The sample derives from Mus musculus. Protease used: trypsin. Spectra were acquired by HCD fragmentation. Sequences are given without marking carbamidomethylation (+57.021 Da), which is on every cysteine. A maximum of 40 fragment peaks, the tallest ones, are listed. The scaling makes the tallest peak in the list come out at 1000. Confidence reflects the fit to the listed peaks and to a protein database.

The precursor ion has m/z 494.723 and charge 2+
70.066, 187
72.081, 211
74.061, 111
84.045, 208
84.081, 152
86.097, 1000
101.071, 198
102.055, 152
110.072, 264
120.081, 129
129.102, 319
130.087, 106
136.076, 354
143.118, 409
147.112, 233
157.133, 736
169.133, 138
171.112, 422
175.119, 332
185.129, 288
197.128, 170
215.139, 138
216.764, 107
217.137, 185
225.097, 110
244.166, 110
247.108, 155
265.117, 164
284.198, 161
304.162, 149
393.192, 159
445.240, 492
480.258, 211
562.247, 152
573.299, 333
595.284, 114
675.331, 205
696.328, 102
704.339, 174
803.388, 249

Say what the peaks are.
mz,ion
175.119,y_1 +R
480.258,y_4 +GTF
595.284,y_5 +D
696.328,y_6 +T
102.055,a_1
265.117,a_2
74.061,immonium T
84.045,immonium E-H2O
120.081,immonium F
136.076,immonium Y

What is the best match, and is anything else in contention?
* EYTDGTFR: almost certain, 99%
Probably co-isolated: AVIMGAPGSGK, 2+, precursor 494.27. Ions: y_1 147.112, b_2 171.112, b_3 284.198, y_5 445.240, y_7 573.299, y_8 704.339